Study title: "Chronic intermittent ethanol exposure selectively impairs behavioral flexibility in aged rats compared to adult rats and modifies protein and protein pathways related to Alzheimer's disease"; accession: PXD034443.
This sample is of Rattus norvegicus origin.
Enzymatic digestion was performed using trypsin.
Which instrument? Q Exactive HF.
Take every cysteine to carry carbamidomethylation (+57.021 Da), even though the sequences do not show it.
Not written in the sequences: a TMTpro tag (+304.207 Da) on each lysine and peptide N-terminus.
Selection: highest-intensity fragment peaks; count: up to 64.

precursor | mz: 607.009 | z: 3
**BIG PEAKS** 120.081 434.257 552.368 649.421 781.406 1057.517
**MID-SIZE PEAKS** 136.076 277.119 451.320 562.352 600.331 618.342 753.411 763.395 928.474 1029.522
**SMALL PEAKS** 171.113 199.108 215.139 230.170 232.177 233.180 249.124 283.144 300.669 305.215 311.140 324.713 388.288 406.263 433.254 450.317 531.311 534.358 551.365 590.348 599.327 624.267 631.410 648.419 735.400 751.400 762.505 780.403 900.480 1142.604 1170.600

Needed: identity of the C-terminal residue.
That is lysine (K).

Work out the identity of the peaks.
y3 = 649.421; b4 = 781.406; imm. F = 120.081; b6 = 1057.517; b1 = 434.257; y2 = 552.368; imm. Y = 136.076; y1 = 451.320; b3 = 618.342; b5 = 928.474; b3-H2O = 600.331; a4 = 753.411; b4-H2O = 763.395; internal-FE = 277.119; a6 = 1029.522; a5 = 900.480; internal-PT-CO = 171.113; y3-H2O = 631.410; intact tag = 305.215; y4 = 762.505; internal-YF-CO = 283.144; a1 = 406.263; b7 = 1170.600; internal-PT = 199.108; internal-FE-CO = 249.124; internal-PSYFE = 624.267; y2-H2O = 534.358; a3 = 590.348; internal-YF = 311.140; b2 = 531.311; a7 = 1142.604

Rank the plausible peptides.
EPSYFEIPTK
Reliability: confident

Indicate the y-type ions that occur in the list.
y1, y2, y3 and y4.

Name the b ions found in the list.
b1, b2, b3, b4, b5, b6 and b7.